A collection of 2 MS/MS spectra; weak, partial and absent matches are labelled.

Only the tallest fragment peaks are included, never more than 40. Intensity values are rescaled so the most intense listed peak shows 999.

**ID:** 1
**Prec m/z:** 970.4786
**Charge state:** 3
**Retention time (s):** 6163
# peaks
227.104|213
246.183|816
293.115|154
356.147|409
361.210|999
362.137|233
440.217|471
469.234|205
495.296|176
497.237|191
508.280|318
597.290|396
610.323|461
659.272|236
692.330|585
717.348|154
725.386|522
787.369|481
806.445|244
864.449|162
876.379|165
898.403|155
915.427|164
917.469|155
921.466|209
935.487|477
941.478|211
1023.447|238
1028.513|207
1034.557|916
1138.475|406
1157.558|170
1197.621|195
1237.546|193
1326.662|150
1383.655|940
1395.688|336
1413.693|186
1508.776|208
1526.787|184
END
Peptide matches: no reliable match

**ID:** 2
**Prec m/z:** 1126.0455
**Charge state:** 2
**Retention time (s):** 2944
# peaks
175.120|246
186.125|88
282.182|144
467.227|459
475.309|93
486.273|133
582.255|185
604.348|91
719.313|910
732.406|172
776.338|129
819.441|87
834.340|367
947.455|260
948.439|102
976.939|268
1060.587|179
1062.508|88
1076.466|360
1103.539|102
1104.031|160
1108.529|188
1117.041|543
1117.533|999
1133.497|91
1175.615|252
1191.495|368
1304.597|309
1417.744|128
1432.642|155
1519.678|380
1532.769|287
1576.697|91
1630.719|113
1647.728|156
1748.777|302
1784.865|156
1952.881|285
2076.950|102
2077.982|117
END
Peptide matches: {"K(+57.02)LGFTQSQIDEIDHDYER": 0.60, "(+57.02)-KLGFTQSQIDEIDHDYER": 0.25}
Species: Homo sapiens
Peak assignments, assuming the first: y1 175.120 | b2-NH3 282.182 | y3 467.227 | b4-NH3 486.273 | y4 582.255 | b5 604.348 | y5 719.313 | b6 732.406 | b7 819.441 | y6 834.340 | y15^2 948.439 | y16^2 976.939 | b9 1060.587 | y8 1076.466 | p-H2O^2 1117.041 | p-NH3^2 1117.533 | b10 1175.615 | y9 1191.495 | y10 1304.597 | b12 1417.744 | y11 1432.642 | y12 1519.678 | b13 1532.769 | y13-NH3 1630.719 | y13 1647.728 | y14 1748.777 | b15 1784.865 | y16 1952.881 | b17 2076.950

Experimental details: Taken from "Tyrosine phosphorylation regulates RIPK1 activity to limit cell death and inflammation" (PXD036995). Source organism: Homo sapiens. The study asks how tyrosine phosphorylation of RIPK1 regulates TNF-induced cell death and inflammation. For the proteomics part, Flag-tagged human RIPK1 was overexpressed in HEK293T cells and immunoprecipitated to identify associated proteins, including candidate kinases, by LC-MS/MS of excised gel bands. Recorded for this sample: strain: HEK293T; material: cells; genotype: overexpression of Flag-tagged human RIPK1; treatment: anti-Flag pull-down of Flag-RIPK1; extract: anti-Flag immunoprecipitate, in-gel tryptic digest. The digestion used trypsin. MS instrument: Orbitrap Fusion | fragmentation: HCD.